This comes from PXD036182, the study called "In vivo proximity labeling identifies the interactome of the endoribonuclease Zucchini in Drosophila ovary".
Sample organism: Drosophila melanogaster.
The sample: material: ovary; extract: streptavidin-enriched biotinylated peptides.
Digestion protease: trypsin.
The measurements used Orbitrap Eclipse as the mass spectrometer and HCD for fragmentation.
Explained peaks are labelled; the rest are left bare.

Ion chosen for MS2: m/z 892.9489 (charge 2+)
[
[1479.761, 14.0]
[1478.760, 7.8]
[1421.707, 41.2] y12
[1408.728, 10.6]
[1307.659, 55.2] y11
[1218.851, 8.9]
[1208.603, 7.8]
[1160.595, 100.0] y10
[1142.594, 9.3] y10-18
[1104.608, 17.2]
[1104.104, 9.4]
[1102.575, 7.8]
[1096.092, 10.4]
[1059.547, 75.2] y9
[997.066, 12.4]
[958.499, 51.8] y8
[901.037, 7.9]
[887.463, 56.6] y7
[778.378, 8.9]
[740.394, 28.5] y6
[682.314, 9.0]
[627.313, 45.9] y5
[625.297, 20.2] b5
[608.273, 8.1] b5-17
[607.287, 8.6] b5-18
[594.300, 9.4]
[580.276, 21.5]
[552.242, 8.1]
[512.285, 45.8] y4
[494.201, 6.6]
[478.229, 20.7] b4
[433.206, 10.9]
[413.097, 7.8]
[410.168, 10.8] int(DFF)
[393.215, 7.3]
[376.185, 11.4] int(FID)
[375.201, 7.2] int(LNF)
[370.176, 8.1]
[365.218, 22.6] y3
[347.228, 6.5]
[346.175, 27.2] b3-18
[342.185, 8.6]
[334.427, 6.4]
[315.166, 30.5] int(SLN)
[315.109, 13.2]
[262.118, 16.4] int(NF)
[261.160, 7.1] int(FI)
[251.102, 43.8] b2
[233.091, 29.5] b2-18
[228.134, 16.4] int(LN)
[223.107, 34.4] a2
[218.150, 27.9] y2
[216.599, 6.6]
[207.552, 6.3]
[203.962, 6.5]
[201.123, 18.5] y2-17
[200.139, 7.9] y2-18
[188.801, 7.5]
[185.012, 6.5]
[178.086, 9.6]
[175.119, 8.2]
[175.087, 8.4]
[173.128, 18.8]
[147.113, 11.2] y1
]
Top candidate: YSLNFTTAFIDFFAK
Assignment confidence: 99%
Competing matches: nothing close
Elemental formula: C88H121N17O23; Calculated monoisotopic mass: 1783.8821 Da; Explained intensity: 73%; Cleavages seen: 13 of 14; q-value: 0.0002; From protein: Fatty acid desaturase (Desat1, Q9U972); Residues: 316-330; Neutral mass: 1783.883 Da; Residues whose order the peaks leave open: Y1-S2